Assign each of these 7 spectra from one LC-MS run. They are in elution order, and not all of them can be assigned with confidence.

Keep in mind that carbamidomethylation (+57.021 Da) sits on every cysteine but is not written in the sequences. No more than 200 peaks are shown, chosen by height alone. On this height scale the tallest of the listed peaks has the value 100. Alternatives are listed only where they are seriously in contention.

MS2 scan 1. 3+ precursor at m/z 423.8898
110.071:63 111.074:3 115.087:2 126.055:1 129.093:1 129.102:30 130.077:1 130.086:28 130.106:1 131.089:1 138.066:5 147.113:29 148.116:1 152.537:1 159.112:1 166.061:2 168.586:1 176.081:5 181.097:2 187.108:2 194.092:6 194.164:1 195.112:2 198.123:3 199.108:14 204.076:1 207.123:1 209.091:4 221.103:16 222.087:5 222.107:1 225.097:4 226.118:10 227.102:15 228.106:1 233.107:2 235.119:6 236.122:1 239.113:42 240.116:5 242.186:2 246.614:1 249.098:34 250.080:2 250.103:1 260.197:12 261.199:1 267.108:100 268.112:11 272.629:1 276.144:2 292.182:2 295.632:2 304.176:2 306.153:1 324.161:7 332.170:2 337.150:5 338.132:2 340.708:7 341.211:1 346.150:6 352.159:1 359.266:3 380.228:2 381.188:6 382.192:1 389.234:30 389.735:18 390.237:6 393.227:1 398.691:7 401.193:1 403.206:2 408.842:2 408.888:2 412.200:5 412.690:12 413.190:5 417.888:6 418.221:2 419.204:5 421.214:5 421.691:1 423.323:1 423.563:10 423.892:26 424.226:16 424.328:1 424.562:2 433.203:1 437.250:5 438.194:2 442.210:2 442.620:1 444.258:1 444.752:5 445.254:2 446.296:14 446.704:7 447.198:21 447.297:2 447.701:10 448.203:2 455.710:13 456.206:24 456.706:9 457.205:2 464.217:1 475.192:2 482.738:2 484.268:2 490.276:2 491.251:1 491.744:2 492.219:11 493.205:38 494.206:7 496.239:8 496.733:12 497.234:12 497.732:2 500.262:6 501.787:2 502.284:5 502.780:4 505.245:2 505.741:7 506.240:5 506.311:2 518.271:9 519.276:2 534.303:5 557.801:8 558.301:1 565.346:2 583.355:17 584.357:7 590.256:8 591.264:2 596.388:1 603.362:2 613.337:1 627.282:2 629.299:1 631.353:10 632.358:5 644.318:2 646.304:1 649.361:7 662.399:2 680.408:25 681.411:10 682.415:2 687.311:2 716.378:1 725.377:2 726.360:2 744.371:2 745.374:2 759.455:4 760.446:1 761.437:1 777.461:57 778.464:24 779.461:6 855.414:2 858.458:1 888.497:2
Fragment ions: 147.11 [y1 +K]; 260.20 [y2 +L]; 359.27 [y3 +V]; 446.30 [y4 +S]; 583.36 [y5 +H]; 292.18 [y5 2+]; 680.41 [y6 +P]; 340.71 [y6 2+]; 777.46 [y7 +P]; 389.23 [y7 2+]; 502.28 [y9 2+ +PQ[Deamidated]]; 267.11 [b2 +HE]; 493.21 [b4 +PQ[Deamidated]]; 590.26 [b5 +P]; 295.63 [b5 2+]; 687.31 [b6 +P]; 412.69 [b7 2+ +H]; 456.21 [b8 2+ +S]; 505.74 [b9 2+ +V]; 129.10 [y1-H2O]; 130.09 [y1-NH3]; 242.19 [y2-H2O]; 565.35 [y5-H2O]; 662.40 [y6-H2O]; 759.46 [y7-H2O]; 380.23 [y7-H2O 2+]; 888.50 [y8-H2O]; 444.75 [y8-H2O 2+]; 557.80 [y10-H2O 2+]; 249.10 [b2-H2O]; 346.15 [b3-H2O]; 475.19 [b4-H2O]; 447.20 [b8-H2O 2+]; 496.73 [b9-H2O 2+]; 239.11 [a2]; 417.89 [precursor-H2O 3+]; 423.89 [precursor 3+]; 159.11 [internal SV-CO]; 187.11 [internal SV]; 195.11 [internal PP]; 199.11 [internal EP-CO]; 207.12 [internal PH-CO]; 209.09 [internal EP-H2O]; 225.10 [internal HS]; 227.10 [internal EP]; 235.12 [internal PH]; 332.17 [internal PPH]; 419.20 [internal PPHS]; 437.25 [internal HSVL]; 518.27 [internal PPHSV]; 534.30 [internal PHSVL]; 631.35 [internal PPHSVL]; 110.07 [imm H]; 111.07 [imm H 13C]; 130.11 [y1-H2O 13C]; 131.09 [y1-NH3 13C]; 148.12 [y1 13C]; 228.11 [internal EP 13C]; 236.12 [internal PH 13C]; 240.12 [a2 13C]; 250.10 [b2-H2O 13C]; 261.20 [y2 13C]; 268.11 [b2 13C]; 341.21 [y6 2+ 13C]; 389.74 [y7 2+ 13C]; 390.24 [y7 2+ 13C2]; 413.19 [b7 2+ 13C]; 418.22 [precursor-H2O 3+ 13C]; 424.23 [precursor 3+ 13C]; 424.56 [precursor 3+ 13C2]; 445.25 [y8-H2O 2+ 13C]; 447.30 [y4 13C]; 447.70 [b8-H2O 2+ 13C]; 448.20 [b8-H2O 2+ 13C2]; 456.71 [b8 2+ 13C]; 457.21 [b8 2+ 13C2]; 494.21 [b4 13C]; 497.23 [b9-H2O 2+ 13C]; 497.73 [b9-H2O 2+ 13C2]; 506.24 [b9 2+ 13C]; 519.28 [internal PPHSV 13C]; 558.30 [y10-H2O 2+ 13C]; 584.36 [y5 13C]; 591.26 [b5 13C]; 632.36 [internal PPHSVL 13C]; 681.41 [y6 13C]; 682.42 [y6 13C2]; 778.46 [y7 13C]; 779.46 [y7 13C2]
Hits:
  HEPQ[Deamidated]PPHSVLK - near certain
Matched intensity: 80%; Bonds covered: 8 of 10; Order not fixed by the main ion series: H1-E2, P3-Q4

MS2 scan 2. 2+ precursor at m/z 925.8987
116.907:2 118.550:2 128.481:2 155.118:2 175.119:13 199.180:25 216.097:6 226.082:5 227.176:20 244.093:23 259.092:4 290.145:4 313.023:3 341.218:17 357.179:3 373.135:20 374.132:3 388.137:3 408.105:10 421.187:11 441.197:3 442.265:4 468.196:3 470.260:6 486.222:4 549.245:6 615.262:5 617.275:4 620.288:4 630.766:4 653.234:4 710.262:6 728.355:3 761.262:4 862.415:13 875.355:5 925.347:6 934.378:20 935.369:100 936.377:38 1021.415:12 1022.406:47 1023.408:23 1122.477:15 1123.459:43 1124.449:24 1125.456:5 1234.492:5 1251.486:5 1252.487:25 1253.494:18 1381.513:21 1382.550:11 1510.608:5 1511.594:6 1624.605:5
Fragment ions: 175.12 [y1 +R]; 290.15 [y2 +D]; 421.19 [y3 +M]; 710.26 [y5 +CQ[Deamidated]]; 935.37 [y7 +PQ]; 468.20 [y7 2+]; 1022.41 [y8 +S]; 1123.46 [y9 +T]; 1252.49 [y10 +E]; 1381.51 [y11 +E]; 1510.61 [y12 +E]; 1624.61 [y13 +N]; 227.18 [b2 +IL]; 341.22 [b3 +N]; 470.26 [b4 +E]; 728.36 [b6 +EE]; 1234.49 [y10-H2O]; 199.18 [a2]; 442.27 [a4]; 216.10 [internal NE-CO]; 226.08 [internal NE-H2O]; 244.09 [internal NE]; 259.09 [internal EE]; 357.18 [internal LNE]; 373.14 [internal NEE]; 388.14 [internal EEE]; 486.22 [internal LNEE]; 761.26 [internal PQCQ[Deamidated]MD]; 936.38 [y7 13C]; 1023.41 [y8 13C]; 1253.49 [y10 13C]
Hits:
  ILNEEETSPQCQ[Deamidated]MDR - toss-up
  ILNEEETSPQ[Deamidated]CQMDR - toss-up

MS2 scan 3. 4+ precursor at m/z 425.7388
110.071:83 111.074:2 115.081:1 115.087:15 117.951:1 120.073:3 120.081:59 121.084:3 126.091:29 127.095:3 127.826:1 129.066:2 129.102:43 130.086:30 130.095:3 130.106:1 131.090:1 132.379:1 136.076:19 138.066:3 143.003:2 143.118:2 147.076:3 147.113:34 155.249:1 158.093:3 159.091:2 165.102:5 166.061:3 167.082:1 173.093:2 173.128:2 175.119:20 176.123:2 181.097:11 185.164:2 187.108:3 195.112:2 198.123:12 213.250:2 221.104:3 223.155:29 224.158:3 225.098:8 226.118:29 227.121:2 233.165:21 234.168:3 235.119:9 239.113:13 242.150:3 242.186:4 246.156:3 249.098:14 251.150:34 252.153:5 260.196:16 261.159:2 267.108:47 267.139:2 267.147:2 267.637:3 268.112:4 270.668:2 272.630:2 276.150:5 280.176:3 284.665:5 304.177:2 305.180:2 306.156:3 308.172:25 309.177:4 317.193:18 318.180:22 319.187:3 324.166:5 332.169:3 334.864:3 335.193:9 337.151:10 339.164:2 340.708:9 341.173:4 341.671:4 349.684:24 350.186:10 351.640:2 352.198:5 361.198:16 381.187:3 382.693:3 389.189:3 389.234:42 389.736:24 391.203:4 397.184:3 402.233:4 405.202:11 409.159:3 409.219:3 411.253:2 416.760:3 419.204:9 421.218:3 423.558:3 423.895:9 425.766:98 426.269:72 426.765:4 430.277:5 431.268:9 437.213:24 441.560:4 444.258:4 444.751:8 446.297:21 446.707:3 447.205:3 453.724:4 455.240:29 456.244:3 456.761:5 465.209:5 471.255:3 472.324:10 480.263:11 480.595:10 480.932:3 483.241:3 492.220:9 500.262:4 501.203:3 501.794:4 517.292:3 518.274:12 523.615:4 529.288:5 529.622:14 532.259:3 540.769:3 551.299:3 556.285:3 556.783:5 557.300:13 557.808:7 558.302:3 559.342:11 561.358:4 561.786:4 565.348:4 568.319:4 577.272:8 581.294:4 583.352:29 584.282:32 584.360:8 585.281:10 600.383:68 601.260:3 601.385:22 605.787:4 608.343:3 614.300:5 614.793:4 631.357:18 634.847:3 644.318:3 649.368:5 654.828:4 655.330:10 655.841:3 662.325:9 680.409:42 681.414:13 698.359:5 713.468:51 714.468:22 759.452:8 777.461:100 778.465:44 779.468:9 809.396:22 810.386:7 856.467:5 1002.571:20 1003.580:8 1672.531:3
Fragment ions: 147.11 [y1 +K]; 260.20 [y2 +L]; 446.30 [y4 +SV]; 583.35 [y5 +H]; 680.41 [y6 +P]; 340.71 [y6 2+]; 777.46 [y7 +P]; 389.23 [y7 2+]; 1002.57 [y9 +PQ]; 501.79 [y9 2+]; 334.86 [y9 3+]; 423.56 [y11 3+ +HE]; 698.36 [b5]; 349.68 [b5 2+]; 130.09 [y1-NH3]; 242.19 [y2-H2O]; 565.35 [y5-H2O]; 759.45 [y7-H2O]; 444.26 [y8-H2O 2+]; 444.75 [y8-NH3 2+]; 557.30 [y10-H2O 2+]; 341.17 [b5-NH3 2+]; 453.72 [b7-NH3 2+]; 129.10 [a1]; 187.11 [internal SV]; 195.11 [internal PP]; 198.12 [internal PQ-CO]; 225.10 [internal HS]; 226.12 [internal PQ]; 235.12 [internal PH]; 239.11 [internal HE-CO]; 249.10 [internal HE-H2O]; 267.11 [internal HE]; 306.16 [internal HSV-H2O]; 324.17 [internal HSV]; 332.17 [internal PPH]; 419.20 [internal PPHS]; 421.22 [internal PHSV]; 492.22 [internal HEPQ]; 518.27 [internal PPHSV]; 631.36 [internal PPHSVL]; 644.32 [internal PQPPHS]; 110.07 [imm H]; 120.08 [imm F]; 111.07 [imm H 13C]; 121.08 [imm F 13C]; 130.11 [a1 13C]; 131.09 [y1-NH3 13C]; 227.12 [internal PQ 13C]; 350.19 [b5 2+ 13C]; 389.74 [y7 2+ 13C]; 584.36 [y5 13C]; 681.41 [y6 13C]; 778.47 [y7 13C]; 779.47 [y7 13C2]; 1003.58 [y9 13C]
Hits:
  [Carbamyl]-IFKHEPQPPHSVLK - near certain
Matched intensity: 45%; Bonds covered: 8 of 13; Order not fixed by the main ion series: I1-K3, H4-E5, P6-Q7, S11-V12

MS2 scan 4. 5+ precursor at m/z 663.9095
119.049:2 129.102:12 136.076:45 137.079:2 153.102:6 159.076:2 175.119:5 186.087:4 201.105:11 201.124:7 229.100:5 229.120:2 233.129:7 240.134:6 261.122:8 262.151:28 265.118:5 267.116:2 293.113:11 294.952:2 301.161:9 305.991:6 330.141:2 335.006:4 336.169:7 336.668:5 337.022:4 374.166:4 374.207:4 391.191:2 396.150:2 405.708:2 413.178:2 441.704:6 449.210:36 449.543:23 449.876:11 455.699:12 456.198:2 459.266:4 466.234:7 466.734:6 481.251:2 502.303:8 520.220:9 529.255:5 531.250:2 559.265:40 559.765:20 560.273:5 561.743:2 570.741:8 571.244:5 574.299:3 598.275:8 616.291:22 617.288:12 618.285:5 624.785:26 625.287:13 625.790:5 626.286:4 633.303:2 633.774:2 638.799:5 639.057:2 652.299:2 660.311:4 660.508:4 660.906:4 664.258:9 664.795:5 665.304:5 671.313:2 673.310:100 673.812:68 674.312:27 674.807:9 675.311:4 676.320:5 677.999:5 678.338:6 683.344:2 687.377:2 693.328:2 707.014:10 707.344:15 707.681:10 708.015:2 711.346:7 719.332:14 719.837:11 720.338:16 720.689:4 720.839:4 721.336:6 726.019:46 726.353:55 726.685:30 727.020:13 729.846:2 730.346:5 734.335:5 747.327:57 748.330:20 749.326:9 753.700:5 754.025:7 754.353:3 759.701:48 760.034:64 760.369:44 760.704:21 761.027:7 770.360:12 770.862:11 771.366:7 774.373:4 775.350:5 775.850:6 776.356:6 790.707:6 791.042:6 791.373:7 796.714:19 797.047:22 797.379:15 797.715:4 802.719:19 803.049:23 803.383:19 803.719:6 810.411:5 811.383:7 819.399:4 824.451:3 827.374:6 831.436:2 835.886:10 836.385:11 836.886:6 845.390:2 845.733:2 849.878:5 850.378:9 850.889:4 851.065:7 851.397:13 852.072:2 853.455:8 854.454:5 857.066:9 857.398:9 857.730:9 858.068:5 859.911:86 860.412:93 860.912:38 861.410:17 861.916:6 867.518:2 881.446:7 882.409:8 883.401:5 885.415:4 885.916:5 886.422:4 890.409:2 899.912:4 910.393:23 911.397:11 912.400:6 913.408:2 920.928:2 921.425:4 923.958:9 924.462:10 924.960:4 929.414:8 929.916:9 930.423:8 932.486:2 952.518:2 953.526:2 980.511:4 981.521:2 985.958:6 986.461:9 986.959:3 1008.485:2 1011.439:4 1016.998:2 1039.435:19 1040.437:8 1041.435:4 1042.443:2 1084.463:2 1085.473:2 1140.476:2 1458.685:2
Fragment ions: 175.12 [y1 +R]; 262.15 [y2 +S]; 391.19 [y3 +E]; 466.23 [y8 2+]; 559.27 [y10 2+ +GE]; 624.79 [y11 2+ +M]; 673.31 [y12 2+ +P]; 449.21 [y12 3+]; 1458.69 [y13 +L]; 729.85 [y13 2+]; 811.38 [y14 2+ +Y]; 859.91 [y15 2+ +P]; 923.96 [y16 2+ +K]; 678.00 [y18 3+ +GQ]; 707.01 [y19 3+ +S]; 726.02 [y20 3+ +G]; 759.70 [y21 3+ +T]; 802.72 [y22 3+ +E]; 857.07 [y23 3+ +Y]; 301.16 [b3 +GSR]; 529.26 [b5 +PM]; 616.29 [b6 +S]; 747.33 [b7 +M]; 374.17 [b7 2+]; 910.39 [b8 +Y]; 455.70 [b8 2+]; 1039.44 [b9 +E]; 520.22 [b9 2+]; 1140.48 [b10 +T]; 570.74 [b10 2+]; 929.41 [b17 2+]; 985.96 [b18 2+ +L]; 851.40 [y15-NH3 2+]; 598.28 [b6-H2O]; 561.74 [b10-H2O 2+]; 719.33 [a7]; 1011.44 [a9]; 660.31 [precursor-H2O 5+]; 660.51 [precursor-NH3 5+]; 159.08 [internal TG]; 186.09 [internal GQ]; 201.11 [internal PM-CO]; 229.10 [internal PM]; 233.13 [internal PY-CO]; 261.12 [internal PY]; 265.12 [internal YE-CO]; 293.11 [internal YE]; 330.14 [internal GSGQ]; 374.21 [internal PYL]; 502.30 [internal KPYL]; 136.08 [imm Y]; 137.08 [imm Y 13C]; 449.54 [y12 3+ 13C]; 449.88 [y12 3+ 13C2]; 456.20 [b8 2+ 13C]; 466.73 [y8 2+ 13C]; 559.77 [y10 2+ 13C]; 571.24 [b10 2+ 13C]; 625.29 [y11 2+ 13C]; 625.79 [y11 2+ 13C2]; 626.29 [y11 2+ 13C3]; 673.81 [y12 2+ 13C]; 674.31 [y12 2+ 13C2]; 678.34 [y18 3+ 13C]; 707.34 [y19 3+ 13C]; 707.68 [y19 3+ 13C2]; 708.02 [y19 3+ 13C3]; 726.35 [y20 3+ 13C]; 726.69 [y20 3+ 13C2]; 727.02 [y20 3+ 13C3]; 748.33 [b7 13C]; 760.03 [y21 3+ 13C]; 760.37 [y21 3+ 13C2]; 760.70 [y21 3+ 13C3]; 803.05 [y22 3+ 13C]; 803.38 [y22 3+ 13C2]; 803.72 [y22 3+ 13C3]; 857.40 [y23 3+ 13C]; 857.73 [y23 3+ 13C2]; 858.07 [y23 3+ 13C3]; 860.41 [y15 2+ 13C]; 860.91 [y15 2+ 13C2]; 861.41 [y15 2+ 13C3]; 911.40 [b8 13C]; 912.40 [b8 13C2]; 913.41 [b8 13C3]; 924.46 [y16 2+ 13C]; 924.96 [y16 2+ 13C2]; 929.92 [b17 2+ 13C]; 930.42 [b17 2+ 13C2]; 986.46 [b18 2+ 13C]; 986.96 [b18 2+ 13C2]; 1040.44 [b9 13C]; 1041.44 [b9 13C2]; 1042.44 [b9 13C3]
Hits:
  GSRPMSMYETGSGQKPYLPMGEASRPEESR - near certain
Matched intensity: 74%; Bonds covered: 20 of 29; Order not fixed by the main ion series: G1-R3, P4-M5, G13-Q14, G21-E22, A23-E27

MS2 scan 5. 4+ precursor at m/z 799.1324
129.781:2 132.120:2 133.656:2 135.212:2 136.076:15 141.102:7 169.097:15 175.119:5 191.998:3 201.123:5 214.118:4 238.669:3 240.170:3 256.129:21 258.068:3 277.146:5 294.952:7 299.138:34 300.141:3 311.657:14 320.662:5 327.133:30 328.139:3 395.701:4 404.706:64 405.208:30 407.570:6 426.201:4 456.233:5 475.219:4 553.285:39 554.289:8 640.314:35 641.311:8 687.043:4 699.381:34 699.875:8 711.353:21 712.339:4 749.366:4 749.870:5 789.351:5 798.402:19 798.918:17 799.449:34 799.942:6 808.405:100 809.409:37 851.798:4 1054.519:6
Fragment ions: 175.12 [y1 +R]; 456.23 [y4 +GSH]; 553.29 [y5 +P]; 277.15 [y5 2+]; 640.31 [y6 +S]; 320.66 [y6 2+]; 711.35 [y7 +A]; 808.41 [y8 +P]; 404.71 [y8 2+]; 327.13 [b2 +YY]; 426.20 [b3 +V]; 311.66 [y6-H2O 2+]; 395.70 [y8-H2O 2+]; 299.14 [a2]; 141.10 [internal PA-CO]; 169.10 [internal PA]; 214.12 [internal VN]; 256.13 [internal PAS]; 136.08 [imm Y]; 300.14 [a2 13C]; 328.14 [b2 13C]; 405.21 [y8 2+ 13C]; 554.29 [y5 13C]; 809.41 [y8 13C]
Hits:
  YYVNTTTNETTWERPSSSPGIPASPGSHR at M+1 - very likely
Matched intensity: 72%; Bonds covered: 8 of 28; Order not fixed by the main ion series: N4-I21, G26-H28

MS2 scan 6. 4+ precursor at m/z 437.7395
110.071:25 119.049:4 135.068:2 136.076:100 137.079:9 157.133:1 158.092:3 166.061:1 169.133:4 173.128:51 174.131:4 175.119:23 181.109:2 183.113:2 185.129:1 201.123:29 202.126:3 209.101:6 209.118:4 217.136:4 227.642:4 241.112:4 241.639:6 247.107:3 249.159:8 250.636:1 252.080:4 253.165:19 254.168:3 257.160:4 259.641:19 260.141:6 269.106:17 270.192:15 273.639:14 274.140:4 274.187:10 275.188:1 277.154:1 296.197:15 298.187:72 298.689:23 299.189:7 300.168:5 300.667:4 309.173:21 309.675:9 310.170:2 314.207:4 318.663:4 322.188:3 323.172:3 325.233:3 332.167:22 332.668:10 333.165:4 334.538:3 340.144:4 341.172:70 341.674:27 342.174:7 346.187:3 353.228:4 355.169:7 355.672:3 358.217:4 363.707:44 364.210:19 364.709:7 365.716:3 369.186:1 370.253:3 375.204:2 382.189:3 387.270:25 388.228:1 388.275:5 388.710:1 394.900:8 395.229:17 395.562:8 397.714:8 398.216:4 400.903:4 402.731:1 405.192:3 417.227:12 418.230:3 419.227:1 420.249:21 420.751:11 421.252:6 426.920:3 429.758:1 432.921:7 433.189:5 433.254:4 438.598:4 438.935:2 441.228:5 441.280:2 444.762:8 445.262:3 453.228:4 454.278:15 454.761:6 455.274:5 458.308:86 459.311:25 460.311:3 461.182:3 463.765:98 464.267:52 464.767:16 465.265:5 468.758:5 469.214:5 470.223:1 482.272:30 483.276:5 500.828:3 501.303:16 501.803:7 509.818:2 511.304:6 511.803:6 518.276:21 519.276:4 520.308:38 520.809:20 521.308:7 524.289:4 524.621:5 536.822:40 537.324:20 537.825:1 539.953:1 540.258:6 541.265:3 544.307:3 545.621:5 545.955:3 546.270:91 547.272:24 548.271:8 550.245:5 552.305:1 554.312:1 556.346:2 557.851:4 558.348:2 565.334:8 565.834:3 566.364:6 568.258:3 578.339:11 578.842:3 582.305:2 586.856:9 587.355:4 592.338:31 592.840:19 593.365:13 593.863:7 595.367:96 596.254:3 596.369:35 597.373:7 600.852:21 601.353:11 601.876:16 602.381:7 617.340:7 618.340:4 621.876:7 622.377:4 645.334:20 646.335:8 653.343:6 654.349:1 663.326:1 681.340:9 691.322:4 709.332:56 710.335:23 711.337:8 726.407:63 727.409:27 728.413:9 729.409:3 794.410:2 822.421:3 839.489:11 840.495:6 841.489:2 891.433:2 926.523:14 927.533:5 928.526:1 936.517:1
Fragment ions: 175.12 [y1 +R]; 274.19 [y2 +V]; 387.27 [y3 +I]; 458.31 [y4 +A]; 595.37 [y5 +H]; 298.19 [y5 2+]; 726.41 [y6 +M]; 363.71 [y6 2+]; 839.49 [y7 +L]; 420.25 [y7 2+]; 926.52 [y8 +S]; 463.77 [y8 2+]; 520.31 [y9 2+ +L]; 545.62 [y13 3+]; 270.19 [b2 +LR]; 417.23 [b3 +M[Oxidation]]; 209.12 [b3 2+]; 546.27 [b4 +E]; 273.64 [b4 2+]; 709.33 [b5 +Y]; 355.17 [b5 2+]; 822.42 [b6 +L]; 681.34 [b11 2+]; 158.09 [y1-NH3]; 257.16 [y2-NH3]; 441.28 [y4-NH3]; 578.34 [y5-NH3]; 454.76 [y8-H2O 2+]; 511.30 [y9-H2O 2+]; 253.17 [b2-NH3]; 353.23 [b3-CH4SO]; 482.27 [b4-CH4SO]; 645.33 [b5-CH4SO]; 691.32 [b5-H2O]; 891.43 [b7-H2O]; 518.28 [a4]; 157.13 [internal AI-CO]; 173.13 [internal LS-CO]; 183.11 [internal LS-H2O]; 185.13 [internal AI]; 201.12 [internal LS]; 241.11 [internal MH-CO]; 249.16 [internal YL-CO]; 269.11 [internal MH]; 277.15 [internal YL]; 296.20 [internal LSL-H2O]; 314.21 [internal LSL]; 322.19 [internal HAI]; 340.14 [internal MHA]; 382.19 [internal LMH]; 421.25 [internal HAIV]; 433.19 [internal RM[Oxidation]E]; 453.23 [internal LMHA]; 110.07 [imm H]; 136.08 [imm Y]; 137.08 [imm Y 13C]; 174.13 [internal LS-CO 13C]; 202.13 [internal LS 13C]; 254.17 [b2-NH3 13C]; 274.14 [b4 2+ 13C]; 275.19 [y2 13C]; 298.69 [y5 2+ 13C]; 299.19 [y5 2+ 13C2]; 355.67 [b5 2+ 13C]; 364.21 [y6 2+ 13C]; 364.71 [y6 2+ 13C2]; 388.28 [y3 13C]; 418.23 [b3 13C]; 420.75 [y7 2+ 13C]; 459.31 [y4 13C]; 460.31 [y4 13C2]; 464.27 [y8 2+ 13C]; 464.77 [y8 2+ 13C2]; 465.27 [y8 2+ 13C3]; 483.28 [b4-CH4SO 13C]; 511.80 [y9-H2O 2+ 13C]; 519.28 [a4 13C]; 520.81 [y9 2+ 13C]; 521.31 [y9 2+ 13C2]; 545.96 [y13 3+ 13C]; 547.27 [b4 13C]; 548.27 [b4 13C2]; 596.37 [y5 13C]; 597.37 [y5 13C2]; 646.34 [b5-CH4SO 13C]; 710.34 [b5 13C]; 711.34 [b5 13C2]; 727.41 [y6 13C]; 728.41 [y6 13C2]; 729.41 [y6 13C3]; 840.50 [y7 13C]; 927.53 [y8 13C]
Hits:
  LRM[Oxidation]EYLSLMHAIVR - near certain
Matched intensity: 69%; Bonds covered: 13 of 13; Order not fixed by the main ion series: none

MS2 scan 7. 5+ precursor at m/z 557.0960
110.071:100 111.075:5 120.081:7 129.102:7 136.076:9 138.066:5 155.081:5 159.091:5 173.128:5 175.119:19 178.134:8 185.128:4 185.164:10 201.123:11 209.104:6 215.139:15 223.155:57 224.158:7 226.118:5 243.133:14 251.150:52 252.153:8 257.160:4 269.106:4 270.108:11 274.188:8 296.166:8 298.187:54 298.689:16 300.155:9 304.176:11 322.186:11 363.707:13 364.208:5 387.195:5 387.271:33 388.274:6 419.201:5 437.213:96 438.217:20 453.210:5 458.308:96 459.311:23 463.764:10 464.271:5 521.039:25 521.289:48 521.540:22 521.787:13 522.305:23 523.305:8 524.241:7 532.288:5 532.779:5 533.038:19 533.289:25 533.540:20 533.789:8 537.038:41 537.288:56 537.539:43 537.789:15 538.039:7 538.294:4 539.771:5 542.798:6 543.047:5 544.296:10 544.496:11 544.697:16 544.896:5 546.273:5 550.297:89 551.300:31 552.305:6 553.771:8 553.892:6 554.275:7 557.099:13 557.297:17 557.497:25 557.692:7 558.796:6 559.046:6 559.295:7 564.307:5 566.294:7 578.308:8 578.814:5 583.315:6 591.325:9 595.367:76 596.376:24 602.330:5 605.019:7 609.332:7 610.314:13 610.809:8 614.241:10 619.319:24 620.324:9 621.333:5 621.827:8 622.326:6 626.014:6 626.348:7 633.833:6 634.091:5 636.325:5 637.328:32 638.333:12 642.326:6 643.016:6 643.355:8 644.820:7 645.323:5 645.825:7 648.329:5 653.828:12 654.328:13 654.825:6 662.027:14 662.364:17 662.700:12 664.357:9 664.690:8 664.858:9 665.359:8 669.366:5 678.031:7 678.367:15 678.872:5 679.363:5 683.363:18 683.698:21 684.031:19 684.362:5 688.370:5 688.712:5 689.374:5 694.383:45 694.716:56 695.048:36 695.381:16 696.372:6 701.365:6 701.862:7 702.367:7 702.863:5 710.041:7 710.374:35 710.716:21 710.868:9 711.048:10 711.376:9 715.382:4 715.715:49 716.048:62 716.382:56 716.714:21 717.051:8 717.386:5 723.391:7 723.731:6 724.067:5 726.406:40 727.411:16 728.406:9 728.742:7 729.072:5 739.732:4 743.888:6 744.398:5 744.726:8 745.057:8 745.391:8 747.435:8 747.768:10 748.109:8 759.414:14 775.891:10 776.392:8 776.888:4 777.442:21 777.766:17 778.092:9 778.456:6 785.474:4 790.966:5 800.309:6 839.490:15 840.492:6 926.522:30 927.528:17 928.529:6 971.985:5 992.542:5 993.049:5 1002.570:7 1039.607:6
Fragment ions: 175.12 [y1 +R]; 274.19 [y2 +V]; 387.27 [y3 +I]; 458.31 [y4 +A]; 595.37 [y5 +H]; 298.19 [y5 2+]; 726.41 [y6 +M]; 363.71 [y6 2+]; 839.49 [y7 +L]; 926.52 [y8 +S]; 463.76 [y8 2+]; 1039.61 [y9 +L]; 583.32 [y14 3+]; 626.01 [y15 3+ +K]; 664.36 [y16 3+ +D]; 683.36 [y17 3+ +G]; 715.72 [y18 3+ +P]; 251.15 [b2 +HI]; 322.19 [b3 +A]; 437.21 [b4 +D]; 550.30 [b5 +L]; 637.33 [b6 +S]; 619.32 [b16 3+]; 971.99 [b17 2+ +S]; 648.33 [b17 3+]; 257.16 [y2-NH3]; 304.18 [b3-H2O]; 419.20 [b4-H2O]; 532.29 [b5-H2O]; 643.36 [b12-H2O 2+]; 223.16 [a2]; 522.31 [a5]; 609.33 [a6]; 544.30 [precursor-CH4SO 5+]; 557.10 [precursor 5+]; 155.08 [internal PG]; 173.13 [internal LS-CO]; 185.13 [internal IA]; 201.12 [internal LS]; 209.10 [internal HA]; 269.11 [internal MH]; 270.11 [internal PGD]; 300.16 [internal IAD]; 546.27 [internal LRM[Oxidation]E]; 110.07 [imm H]; 136.08 [imm Y]; 111.08 [imm H 13C]; 224.16 [a2 13C]; 252.15 [b2 13C]; 298.69 [y5 2+ 13C]; 364.21 [y6 2+ 13C]; 388.27 [y3 13C]; 438.22 [b4 13C]; 459.31 [y4 13C]; 523.31 [a5 13C]; 544.50 [precursor-CH4SO 5+ 13C]; 544.70 [precursor-CH4SO 5+ 13C2]; 544.90 [precursor-CH4SO 5+ 13C3]; 551.30 [b5 13C]; 552.31 [b5 13C2]; 557.30 [precursor 5+ 13C]; 557.50 [precursor 5+ 13C2]; 557.69 [precursor 5+ 13C3]; 596.38 [y5 13C]; 626.35 [y15 3+ 13C]; 638.33 [b6 13C]; 664.69 [y16 3+ 13C]; 683.70 [y17 3+ 13C]; 684.03 [y17 3+ 13C2]; 684.36 [y17 3+ 13C3]; 716.05 [y18 3+ 13C]; 716.38 [y18 3+ 13C2]; 716.71 [y18 3+ 13C3]; 727.41 [y6 13C]; 840.49 [y7 13C]; 927.53 [y8 13C]; 928.53 [y8 13C2]
Hits:
  HIADLSPGDKLRM[Oxidation]EYLSLMHAIVR - near certain
Matched intensity: 55%; Bonds covered: 18 of 23; Order not fixed by the main ion series: H1-I2, L11-Y15

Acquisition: Source organism: Homo sapiens. enzyme=trypsin. Fragmentation method: HCD.